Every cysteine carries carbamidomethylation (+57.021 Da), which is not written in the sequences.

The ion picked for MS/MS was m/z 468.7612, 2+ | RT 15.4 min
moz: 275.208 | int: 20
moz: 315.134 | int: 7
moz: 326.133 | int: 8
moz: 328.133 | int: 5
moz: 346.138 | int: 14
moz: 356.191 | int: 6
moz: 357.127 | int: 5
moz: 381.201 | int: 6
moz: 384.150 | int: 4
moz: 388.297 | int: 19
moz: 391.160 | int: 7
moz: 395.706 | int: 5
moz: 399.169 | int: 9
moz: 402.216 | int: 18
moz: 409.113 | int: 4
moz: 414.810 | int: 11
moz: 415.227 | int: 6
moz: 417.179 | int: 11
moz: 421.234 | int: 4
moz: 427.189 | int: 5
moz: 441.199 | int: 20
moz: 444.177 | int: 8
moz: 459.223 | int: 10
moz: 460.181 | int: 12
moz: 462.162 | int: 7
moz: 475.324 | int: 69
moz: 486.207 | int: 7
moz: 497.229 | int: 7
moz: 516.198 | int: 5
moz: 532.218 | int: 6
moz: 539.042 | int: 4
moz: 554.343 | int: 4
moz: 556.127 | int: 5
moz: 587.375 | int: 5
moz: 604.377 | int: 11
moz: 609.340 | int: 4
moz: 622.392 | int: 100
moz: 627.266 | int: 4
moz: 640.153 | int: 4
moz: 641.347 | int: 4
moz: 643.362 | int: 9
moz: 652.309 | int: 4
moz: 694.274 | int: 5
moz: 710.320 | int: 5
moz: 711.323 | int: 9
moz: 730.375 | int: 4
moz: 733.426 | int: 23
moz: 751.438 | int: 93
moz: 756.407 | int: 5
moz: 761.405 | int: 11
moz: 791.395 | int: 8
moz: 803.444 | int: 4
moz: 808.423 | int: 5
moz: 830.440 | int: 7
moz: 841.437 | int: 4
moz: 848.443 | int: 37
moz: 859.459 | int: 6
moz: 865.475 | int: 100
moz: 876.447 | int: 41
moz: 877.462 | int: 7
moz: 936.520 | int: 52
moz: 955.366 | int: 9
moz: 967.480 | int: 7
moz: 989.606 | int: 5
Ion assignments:
865.475	y7+
622.392	y5+
751.438	y6+
475.324	y4+
936.520	precursor+
848.443	y7-NH3+
733.426	y6-H2O+
275.208	y2+
388.297	y3+
604.377	y5-H2O+
391.160	NEF internal
315.134	b3+
395.706	b7++
Top hit: ANEFSIKK, high
Modified residues: none
Elemental formula: C42H69N11O13
Calculated mass: 935.5076 Da
Precursor mass error: +0.2 ppm
Cleavages seen: 7 of 7
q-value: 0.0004
Order not shown by the fragments: none

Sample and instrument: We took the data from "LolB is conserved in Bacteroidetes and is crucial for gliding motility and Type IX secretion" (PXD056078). Biological source: Flavobacterium johnsoniae. Proteolysis was carried out with trypsin. The data come from timsTOF Pro.